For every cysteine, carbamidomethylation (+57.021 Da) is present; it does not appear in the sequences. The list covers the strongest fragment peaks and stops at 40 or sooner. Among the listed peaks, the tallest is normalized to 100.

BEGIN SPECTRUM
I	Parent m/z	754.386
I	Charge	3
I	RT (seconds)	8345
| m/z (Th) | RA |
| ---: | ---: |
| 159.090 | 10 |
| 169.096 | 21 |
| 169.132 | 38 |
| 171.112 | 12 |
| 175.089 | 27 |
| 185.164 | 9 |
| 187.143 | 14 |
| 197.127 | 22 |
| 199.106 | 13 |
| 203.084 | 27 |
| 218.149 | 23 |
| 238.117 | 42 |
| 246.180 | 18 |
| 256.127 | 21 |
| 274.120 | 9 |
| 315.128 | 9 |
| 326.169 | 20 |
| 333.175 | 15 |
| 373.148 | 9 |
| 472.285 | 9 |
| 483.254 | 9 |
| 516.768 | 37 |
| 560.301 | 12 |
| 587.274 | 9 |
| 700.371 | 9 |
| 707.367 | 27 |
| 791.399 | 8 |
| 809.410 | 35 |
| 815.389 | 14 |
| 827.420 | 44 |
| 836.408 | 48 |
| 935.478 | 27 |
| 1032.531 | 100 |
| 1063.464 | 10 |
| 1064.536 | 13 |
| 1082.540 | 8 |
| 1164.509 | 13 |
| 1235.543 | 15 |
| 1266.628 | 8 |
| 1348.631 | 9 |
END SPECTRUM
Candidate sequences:
#1 ASGPGLTSGVPASFPVEFNIDAK (prob. 99%)
Modifications: none; Molecular formula: C102H157N25O33; Theoretical neutral mass: 2260.1376 Da; Backbone bonds with an ion: 11 of 22; Protein: Filamin B (FLNB, A0A671XTP3); Neutral mass: 2260.136 Da; Residues whose order the peaks leave open: A1-L6, T7-V10, P11-A12, N19-I20, A22-K23
Peaks accounted for: 169.096 [internal PA] | 169.132 [internal VP-CO] | 171.112 [internal GL] | 197.127 [internal VP] | 218.149 [y2] | 238.117 [internal PAS-H2O] | 256.127 [internal PAS] | 326.169 [internal PVE] | 333.175 [y3] | 483.254 [b6] | 516.768 [y9^2+] | 560.301 [y5] | 587.274 [internal PVEFN] | 707.367 [y6] | 809.410 [b10-H2O] | 827.420 [b10] | 836.408 [y7] | 935.478 [y8] | 1032.531 [y9] | 1064.536 [b13-H2O] | 1082.540 [b13] | 1266.628 [y11]
Further peaks fit a co-eluting peptide: AMAPTWEQLATSFEHSDDVK [z=3] - 203.084 [b2] | 246.180 [y2] | 274.120 [b3] | 1063.464 [y9] | 1164.509 [y10] | 1235.543 [y11] | 1348.631 [y12]

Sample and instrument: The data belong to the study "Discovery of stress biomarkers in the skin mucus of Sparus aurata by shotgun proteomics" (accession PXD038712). Sample origin: Sparus aurata. Proteins were proteolysed with trypsin. Instrument for these spectra: Q Exactive.